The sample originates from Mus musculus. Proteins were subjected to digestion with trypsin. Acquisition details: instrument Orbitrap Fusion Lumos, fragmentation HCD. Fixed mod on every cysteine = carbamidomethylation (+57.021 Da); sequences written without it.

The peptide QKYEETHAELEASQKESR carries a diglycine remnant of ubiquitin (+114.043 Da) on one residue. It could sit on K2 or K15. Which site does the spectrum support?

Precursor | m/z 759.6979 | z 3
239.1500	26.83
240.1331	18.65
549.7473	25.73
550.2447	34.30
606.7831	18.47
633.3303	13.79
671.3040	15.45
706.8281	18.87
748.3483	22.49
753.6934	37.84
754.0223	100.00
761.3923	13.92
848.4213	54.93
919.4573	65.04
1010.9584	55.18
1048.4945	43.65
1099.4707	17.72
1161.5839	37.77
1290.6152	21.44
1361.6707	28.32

It is K15, and not K2, that fits y6 at 848.4213, y7 at 919.4573 and y16²⁺ at 1010.9584. Position of the modification: K15. Written out: QKYEETHAELEASQK[+114.0429]ESR.

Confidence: secure, 99%
Peak labels: p-NH3³⁺ 754.02; y7 919.46; y16²⁺ 1010.96; y6 848.42; y8 1048.49; p-H2O³⁺ 753.69; y9 1161.58; b9-NH3²⁺ 550.24; y11 1361.67; b2-H2O 239.15; b9-H2O²⁺ 549.75; y10 1290.62; b12-NH3²⁺ 706.83; b2-NH3 240.13; b10-NH3²⁺ 606.78; b9-NH3 1099.47; b11-NH3²⁺ 671.30; y5 761.39; y4 633.33